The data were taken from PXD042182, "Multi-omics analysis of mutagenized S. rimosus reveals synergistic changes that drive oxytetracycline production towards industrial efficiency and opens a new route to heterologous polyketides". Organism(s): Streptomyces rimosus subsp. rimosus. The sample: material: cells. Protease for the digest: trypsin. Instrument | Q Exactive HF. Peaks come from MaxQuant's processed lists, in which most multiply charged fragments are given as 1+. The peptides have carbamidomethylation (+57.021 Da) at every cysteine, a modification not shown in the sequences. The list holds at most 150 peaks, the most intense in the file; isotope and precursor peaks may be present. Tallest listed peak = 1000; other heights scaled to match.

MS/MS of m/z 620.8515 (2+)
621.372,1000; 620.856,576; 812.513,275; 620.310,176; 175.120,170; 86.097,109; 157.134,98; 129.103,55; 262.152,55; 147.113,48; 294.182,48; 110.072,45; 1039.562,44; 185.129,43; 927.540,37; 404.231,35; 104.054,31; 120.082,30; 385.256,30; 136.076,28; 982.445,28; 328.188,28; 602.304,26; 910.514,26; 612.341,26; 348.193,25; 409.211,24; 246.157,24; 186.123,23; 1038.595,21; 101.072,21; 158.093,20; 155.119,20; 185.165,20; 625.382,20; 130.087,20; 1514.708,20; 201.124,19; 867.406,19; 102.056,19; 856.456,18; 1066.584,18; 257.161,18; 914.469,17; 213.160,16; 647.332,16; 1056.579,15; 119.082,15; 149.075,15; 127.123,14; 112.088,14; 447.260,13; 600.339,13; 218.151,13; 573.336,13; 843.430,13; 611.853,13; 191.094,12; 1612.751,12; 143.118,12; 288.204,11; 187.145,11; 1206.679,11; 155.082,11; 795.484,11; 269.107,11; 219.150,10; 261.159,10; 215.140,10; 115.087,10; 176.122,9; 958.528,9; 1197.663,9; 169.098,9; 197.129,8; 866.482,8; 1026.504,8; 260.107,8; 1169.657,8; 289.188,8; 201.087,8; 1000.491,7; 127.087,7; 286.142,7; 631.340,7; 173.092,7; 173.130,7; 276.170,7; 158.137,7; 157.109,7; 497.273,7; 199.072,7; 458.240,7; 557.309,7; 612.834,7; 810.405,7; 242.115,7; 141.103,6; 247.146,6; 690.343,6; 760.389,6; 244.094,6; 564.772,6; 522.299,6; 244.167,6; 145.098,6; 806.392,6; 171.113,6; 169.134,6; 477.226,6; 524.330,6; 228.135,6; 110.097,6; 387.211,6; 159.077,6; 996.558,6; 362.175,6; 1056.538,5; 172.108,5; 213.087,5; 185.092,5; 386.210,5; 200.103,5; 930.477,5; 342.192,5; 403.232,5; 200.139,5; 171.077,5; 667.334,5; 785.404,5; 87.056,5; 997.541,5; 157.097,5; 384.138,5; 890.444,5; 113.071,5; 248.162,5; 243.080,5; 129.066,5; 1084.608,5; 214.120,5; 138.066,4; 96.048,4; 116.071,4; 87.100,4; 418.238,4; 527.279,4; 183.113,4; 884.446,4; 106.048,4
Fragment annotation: immonium L/I (86.097) | immonium L/I 13C (87.100) | immonium E (102.056) | immonium R-NH3 (112.088) | int(GL-CO) (143.118) | y1-H2O (157.109) | a2 (157.134) | y1-NH3 (158.093) | a2 13C (158.137) | int(GL) (171.113) | y1 (175.120) | y1 13C (176.122) | b2 (185.129) | int(LT-CO) (187.145) | int(LT-H2O) (197.129) | int(LT) (215.140) | int(DGL) (286.142) | y2 (288.204) | y3 (385.256) | y4-NH3 (524.330) | precursor-H2O++ (611.853) | precursor-NH3++ (612.341) | precursor++ (620.856) | y5-NH3 (625.382) | y7-NH3 (795.484) | y7 (812.513) | b8 (856.456) | y8-NH3 (910.514) | y8 (927.540) | a10 (1038.595) | y9-NH3 (1039.562) | y9 (1056.579) | b10 (1066.584) | y10 (1169.657)
Peptide: AIEDGLTRPIR (near certain, 99%)
PTMs: none | Formula: C53H93N17O17 | Theoretical neutral mass: 1239.6935 Da | Error: -4.1 ppm | Explained intensity: 40% | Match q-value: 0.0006 | Observed mass: 1239.688 Da